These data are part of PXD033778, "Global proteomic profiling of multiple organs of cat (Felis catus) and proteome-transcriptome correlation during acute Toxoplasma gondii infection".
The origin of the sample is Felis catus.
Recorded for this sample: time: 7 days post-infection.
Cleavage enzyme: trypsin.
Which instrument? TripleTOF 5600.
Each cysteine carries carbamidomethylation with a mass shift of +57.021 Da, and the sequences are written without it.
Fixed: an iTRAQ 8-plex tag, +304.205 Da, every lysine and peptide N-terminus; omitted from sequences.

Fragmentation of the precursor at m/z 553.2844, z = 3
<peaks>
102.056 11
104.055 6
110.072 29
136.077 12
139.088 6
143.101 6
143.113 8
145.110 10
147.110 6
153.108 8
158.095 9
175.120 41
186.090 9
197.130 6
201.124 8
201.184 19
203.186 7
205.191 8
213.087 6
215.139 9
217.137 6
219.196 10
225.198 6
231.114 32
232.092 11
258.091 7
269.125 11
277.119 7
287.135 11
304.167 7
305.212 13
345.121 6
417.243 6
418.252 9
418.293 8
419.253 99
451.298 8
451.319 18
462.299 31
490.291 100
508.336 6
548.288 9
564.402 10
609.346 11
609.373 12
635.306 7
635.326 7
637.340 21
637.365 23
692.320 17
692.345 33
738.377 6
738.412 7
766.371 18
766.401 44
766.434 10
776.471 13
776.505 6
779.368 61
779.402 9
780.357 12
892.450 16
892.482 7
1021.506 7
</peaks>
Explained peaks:
- y1 +R, 175.120
- y2 +E, 304.167
- y3 +I, 417.243
- y4 +M, 548.288
- y5 +S, 635.326
- y6 +G, 692.345
- y7 +S, 779.368
- y8 +I, 892.450
- y9 +E, 1021.506
- b1 +N, 419.253
- b2 +A, 490.291
- b3 +F, 637.365
- b4 +E, 766.401
- y1-NH3, 158.095
- y2-NH3, 287.135
- a2, 462.299
- a3, 609.373
- a4, 738.412
- int IS, 201.124
- int SGS, 232.092
- int FE, 277.119
- imm(E), 102.056
- imm(M), 104.055
- whole tag, 305.212
Plausible peptides:
1) NAFEISGSMIER: 99%
Chemical formula: C64[13C]7H116N19[15N]O23S; Theoretical neutral mass: 1656.8448 Da; Precursor error: -8.1 ppm; Explained intensity: 58%; Cleavages seen: 11 of 11; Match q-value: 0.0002; Neutral mass: 1656.831 Da; Residues whose order the peaks leave open: none